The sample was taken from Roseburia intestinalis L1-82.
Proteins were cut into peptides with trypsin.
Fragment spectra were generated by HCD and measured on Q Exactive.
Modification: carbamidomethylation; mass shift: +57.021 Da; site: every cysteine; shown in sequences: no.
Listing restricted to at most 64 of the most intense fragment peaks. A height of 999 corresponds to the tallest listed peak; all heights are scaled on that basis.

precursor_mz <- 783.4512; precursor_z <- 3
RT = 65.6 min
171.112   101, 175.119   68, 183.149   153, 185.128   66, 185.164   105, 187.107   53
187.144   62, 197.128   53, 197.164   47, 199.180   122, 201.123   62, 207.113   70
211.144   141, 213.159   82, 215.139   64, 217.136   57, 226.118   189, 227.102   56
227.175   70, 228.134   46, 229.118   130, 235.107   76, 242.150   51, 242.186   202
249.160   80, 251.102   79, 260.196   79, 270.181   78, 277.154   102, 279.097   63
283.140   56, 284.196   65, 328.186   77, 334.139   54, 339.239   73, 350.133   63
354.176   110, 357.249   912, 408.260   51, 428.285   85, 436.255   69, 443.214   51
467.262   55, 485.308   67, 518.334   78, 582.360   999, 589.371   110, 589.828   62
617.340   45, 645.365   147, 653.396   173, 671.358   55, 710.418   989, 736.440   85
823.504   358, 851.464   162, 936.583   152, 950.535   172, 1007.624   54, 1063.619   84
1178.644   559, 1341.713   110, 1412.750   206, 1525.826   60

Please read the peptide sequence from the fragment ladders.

Since the precursor at m/z 783.4512 has charge 3+, its neutral mass is 2347.332 Da.

Stepping through the y ions from the C-terminus, beginning from water plus a proton (19.018):
y2 260.196: +241.178 = a gap, perhaps K + L/I
y3 357.249: +97.053 = P
y4 428.285: +71.036 = A
y5 485.308: +57.023 = G
y6 582.360: +97.052 = P
y7 653.396: +71.036 = A
y8 710.418: +57.022 = G
y9 823.504: +113.086 = L/I
y10 936.583: +113.079 = L/I
y11 1007.624: +71.041 = A
Interval from the last y ion to the full peptide (MH+): 1340.72 = a stretch that the mass alone does not identify

b series, read from the N-terminus, starting from a proton (1.007):
b2 242.186: +241.179 = a gap, perhaps K + L/I
b4 518.334: +276.148 = a gap, perhaps L/I + Y
b5 589.371: +71.037 = A
b6 736.440: +147.069 = F
b7 851.464: +115.024 = D
b8 950.535: +99.071 = V
b9 1063.619: +113.084 = L/I
b10 1178.644: +115.025 = D
b11 1341.713: +163.069 = Y
b12 1412.750: +71.037 = A
b13 1525.826: +113.076 = L/I

That gives {241.179}{276.148}AFDVLDYALLGAPGAP{241.178}; these steps do not settle the rest. Each L may be isoleucine.

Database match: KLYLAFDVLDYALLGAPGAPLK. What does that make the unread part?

- KL: calculated 241.179, observed 241.179
- YL: calculated 276.147, observed 276.148
- LK: calculated 241.179, observed 241.178
The peptide's calculated mass is 2347.319 Da.

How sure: 99%
Peaks accounted for:
* 260.196 = y2
* 357.249 = y3
* 428.285 = y4
* 485.308 = y5
* 582.360 = y6
* 653.396 = y7
* 710.418 = y8
* 823.504 = y9
* 936.583 = y10
* 1007.624 = y11
* 242.186 = b2
* 518.334 = b4
* 589.371 = b5
* 736.440 = b6
* 851.464 = b7
* 950.535 = b8
* 1063.619 = b9
* 1178.644 = b10
* 589.828 = b10++
* 1341.713 = b11
* 671.358 = b11++
* 1412.750 = b12
* 1525.826 = b13
* 339.239 = y3-H2O
* 467.262 = b8-NH3++
* 171.112 = internal LG
* 183.149 = internal PL-CO
* 185.128 = internal LA
* 185.164 = internal VL-CO
* 199.180 = internal LL-CO
* 201.123 = internal LD-CO
* 207.113 = internal YA-CO
* 211.144 = internal PL
* 213.159 = internal VL
* 226.118 = internal GAP
* 227.175 = internal LL
* 229.118 = internal LD
* 235.107 = internal YA
* 242.150 = internal LGA
* 249.160 = internal LY-CO
* 251.102 = internal DY-CO
* 277.154 = internal LY
* 279.097 = internal DY
* 283.140 = internal GAPG
* 284.196 = internal LLG
* 328.186 = internal DVL
* 334.139 = internal AFD
* 350.133 = internal DYA
* 436.255 = internal PGAPL
* 443.214 = internal DVLD